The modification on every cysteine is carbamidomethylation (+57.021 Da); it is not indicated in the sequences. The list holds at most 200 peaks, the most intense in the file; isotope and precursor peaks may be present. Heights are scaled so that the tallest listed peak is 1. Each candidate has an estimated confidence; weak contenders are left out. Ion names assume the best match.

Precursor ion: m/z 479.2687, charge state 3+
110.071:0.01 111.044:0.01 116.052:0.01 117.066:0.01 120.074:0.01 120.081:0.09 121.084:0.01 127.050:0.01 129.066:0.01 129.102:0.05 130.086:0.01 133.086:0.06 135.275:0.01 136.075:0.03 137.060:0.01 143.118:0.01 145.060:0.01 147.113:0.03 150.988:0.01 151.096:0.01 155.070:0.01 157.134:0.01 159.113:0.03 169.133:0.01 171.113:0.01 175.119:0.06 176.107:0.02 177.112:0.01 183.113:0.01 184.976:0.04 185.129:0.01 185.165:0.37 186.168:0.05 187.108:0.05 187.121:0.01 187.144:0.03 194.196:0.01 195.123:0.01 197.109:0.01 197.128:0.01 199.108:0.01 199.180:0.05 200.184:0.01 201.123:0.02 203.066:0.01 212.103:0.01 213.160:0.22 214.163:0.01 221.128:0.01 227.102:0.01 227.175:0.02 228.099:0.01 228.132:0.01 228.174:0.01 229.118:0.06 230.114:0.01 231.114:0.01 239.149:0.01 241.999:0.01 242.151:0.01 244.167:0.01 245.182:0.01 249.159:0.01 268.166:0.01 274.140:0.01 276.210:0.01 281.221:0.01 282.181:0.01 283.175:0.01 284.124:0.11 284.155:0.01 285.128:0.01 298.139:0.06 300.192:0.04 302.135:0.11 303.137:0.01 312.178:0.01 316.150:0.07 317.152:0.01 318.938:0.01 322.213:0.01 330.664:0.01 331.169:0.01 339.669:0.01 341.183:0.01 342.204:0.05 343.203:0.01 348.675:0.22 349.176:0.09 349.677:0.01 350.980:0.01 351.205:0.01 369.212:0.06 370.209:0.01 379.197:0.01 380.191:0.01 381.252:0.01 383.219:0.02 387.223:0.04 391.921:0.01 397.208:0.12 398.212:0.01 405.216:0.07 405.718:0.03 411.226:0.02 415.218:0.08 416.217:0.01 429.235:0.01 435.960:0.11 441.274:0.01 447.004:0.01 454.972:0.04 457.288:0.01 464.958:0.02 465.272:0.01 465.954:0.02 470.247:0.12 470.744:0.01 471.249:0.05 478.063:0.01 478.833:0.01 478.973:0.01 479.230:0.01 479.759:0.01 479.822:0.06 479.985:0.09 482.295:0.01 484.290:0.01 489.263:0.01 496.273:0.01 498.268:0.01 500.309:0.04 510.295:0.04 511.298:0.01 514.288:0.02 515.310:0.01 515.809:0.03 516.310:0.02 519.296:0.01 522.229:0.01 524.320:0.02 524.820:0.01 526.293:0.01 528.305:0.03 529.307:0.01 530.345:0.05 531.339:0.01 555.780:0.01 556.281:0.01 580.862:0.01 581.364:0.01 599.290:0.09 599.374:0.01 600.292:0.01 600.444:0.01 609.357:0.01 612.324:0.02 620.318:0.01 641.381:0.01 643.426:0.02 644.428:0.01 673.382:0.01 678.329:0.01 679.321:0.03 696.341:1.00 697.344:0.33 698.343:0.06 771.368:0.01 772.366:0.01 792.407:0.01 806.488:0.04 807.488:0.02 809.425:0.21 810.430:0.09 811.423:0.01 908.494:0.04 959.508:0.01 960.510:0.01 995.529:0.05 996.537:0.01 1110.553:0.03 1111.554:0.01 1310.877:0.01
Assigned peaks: H immonium at 110.071; internal SV-CO at 159.113; y1 at 175.119; a2 at 185.165; a2 13C at 186.168; internal SV at 187.108; internal PE-CO at 199.108; internal LL-CO at 199.180; internal LL-CO 13C at 200.184; internal LD-CO at 201.123; internal DS at 203.066; b2 at 213.160; b2 13C at 214.163; internal PE at 227.102; internal LL at 227.175; internal LD at 229.118; internal SVL-H2O at 282.181; internal DSV-H2O at 284.124; internal DSV-H2O 13C at 285.128; internal LDS-H2O at 298.139; internal SVL at 300.192; internal DSV at 302.135; internal DSV 13C at 303.137; y2 at 312.178; internal LDS at 316.150; internal LDS 13C at 317.152; y6-H2O++ at 339.669; internal LLD at 342.204; y6++ at 348.675; y6++ 13C at 349.176; y6++ 13C2 at 349.677; y3 at 383.219; y7++ at 405.216; y7++ 13C at 405.718; internal LDSV at 415.218; internal LDSV 13C at 416.217; internal LLDS at 429.235; b4 at 441.274; y4 at 470.247; y4 13C at 471.249; y9-H2O++ at 489.263; y9++ at 498.268; a5 at 500.309; b5-H2O at 510.295; b5-H2O 13C at 511.298; internal PESAH at 522.229; b5 at 528.305; b5 13C at 529.307; y10++ at 555.780; y10++ 13C at 556.281; y5 at 599.290; y5 13C at 600.292; b6-H2O at 609.357; y11++ at 612.324; y6-H2O at 678.329; y6-NH3 at 679.321; y6 at 696.341; y6 13C at 697.344; y6 13C2 at 698.343; y7-NH3 at 792.407; y7 at 809.425; y7 13C at 810.430; y8 at 908.494; y9 at 995.529; y9 13C at 996.537; y10 at 1110.553; y10 13C at 1111.554
Peptide candidates:
  VLLDSVLPESAHR (confidence 99%)
Formula: C63H106N18O20; Calculated mass: 1434.7831 Da; Precursor error: +0.8 ppm; Matched intensity: 70%; Bond coverage: 11 of 12; Protein: BPI fold-containing family B member 1 (BPIFB1, Q8TDL5); Location: 304-316; Precursor neutral mass: 1434.784 Da; Order not shown by the fragments: V1-L2

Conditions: Sample from Homo sapiens. Fragmentation = HCD.